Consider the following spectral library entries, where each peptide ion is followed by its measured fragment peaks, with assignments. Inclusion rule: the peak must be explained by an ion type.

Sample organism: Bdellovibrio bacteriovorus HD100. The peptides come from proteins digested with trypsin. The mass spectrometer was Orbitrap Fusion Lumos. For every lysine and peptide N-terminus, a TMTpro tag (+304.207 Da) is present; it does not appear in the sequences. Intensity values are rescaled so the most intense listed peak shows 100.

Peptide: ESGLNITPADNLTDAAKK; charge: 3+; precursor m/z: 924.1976
284.124; 9 = internal PAD
305.214; 15 = tag ion
398.166; 10 = internal PADN
434.257; 32 = b1
442.313; 7 = y2++
451.320; 36 = y1
477.832; 7 = y3++
511.250; 8 = internal PADNL
513.351; 51 = y4++
521.286; 13 = b2
570.865; 8 = y5++
578.310; 23 = b3
621.389; 13 = y6++
663.399; 10 = a4
677.929; 8 = y7++
691.393; 34 = b4
734.952; 29 = y8++
792.464; 8 = y9++
805.436; 87 = b5
876.510; 60 = y11++
883.623; 19 = y2
890.528; 11 = a6
918.193; 26 = prec-H2O+++
918.521; 100 = b6
927.033; 19 = y12++
954.662; 16 = y3
1001.560; 16 = b7-H2O
1019.568; 93 = b7
1025.698; 27 = y4
1040.597; 9 = y14++
1140.725; 19 = y5
1160.638; 12 = b17++
1169.163; 6 = y17++
1187.659; 8 = b9
1241.775; 21 = y6
1302.683; 18 = b10
1416.727; 7 = b11
1468.903; 8 = y8
1745.891; 12 = b14
1752.015; 38 = y11
1853.054; 9 = y12
Posterior probability: 99%

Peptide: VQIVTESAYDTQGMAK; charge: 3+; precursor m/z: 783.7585
136.075; 17 = imm Y
217.082; 8 = internal ES
230.113; 9 = internal TQ
231.097; 8 = internal TE
279.097; 10 = internal YD
287.135; 5 = internal TQG
305.214; 11 = tag ion
380.145; 7 = internal YDT
404.282; 27 = b1
451.319; 100 = y1
522.357; 89 = y2
532.340; 49 = b2
617.428; 6 = a3
645.424; 81 = b3
653.397; 27 = y3
710.418; 91 = y4
744.492; 93 = b4
821.452; 14 = y5-NH3
827.528; 8 = b5-H2O
838.476; 13 = y5
845.540; 22 = b5
939.523; 11 = y6
956.575; 6 = b6-H2O
974.583; 24 = b6
1043.600; 10 = b7-H2O
1054.552; 10 = y7
1061.616; 15 = b7
1114.639; 20 = b8-H2O
1132.653; 14 = b8
1295.720; 6 = b9
1410.745; 8 = b10
Posterior probability: 99%

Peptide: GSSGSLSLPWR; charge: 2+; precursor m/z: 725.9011
305.214; 36 = tag ion
344.173; 14 = y2-NH3
362.235; 14 = b1
441.224; 100 = y3-NH3
458.250; 44 = y3
554.310; 15 = y4-NH3
571.333; 17 = y4
658.364; 18 = y5
662.338; 11 = b5-H2O
680.353; 32 = b5
716.897; 23 = prec-H2O++
771.444; 17 = y6
793.435; 21 = b6
862.456; 34 = b7-H2O
880.466; 69 = b7
915.506; 18 = y8
965.561; 13 = a8
975.542; 22 = b8-H2O
993.549; 35 = b8
1002.538; 22 = y9
1089.563; 20 = y10
Posterior probability: 99%

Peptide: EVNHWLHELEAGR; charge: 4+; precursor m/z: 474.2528
110.071; 100 = imm H
159.091; 37 = imm W
175.119; 69 = y1
303.177; 76 = y3
305.215; 26 = tag ion
392.717; 43 = b4++
432.220; 94 = y4
434.256; 74 = b1
477.241; 39 = b5-NH3++
485.756; 62 = b5++
533.326; 29 = b2
542.299; 30 = b6++
545.304; 68 = y5
647.369; 66 = b3
674.344; 42 = y6
784.428; 28 = b4
811.405; 28 = y7
Posterior probability: 99%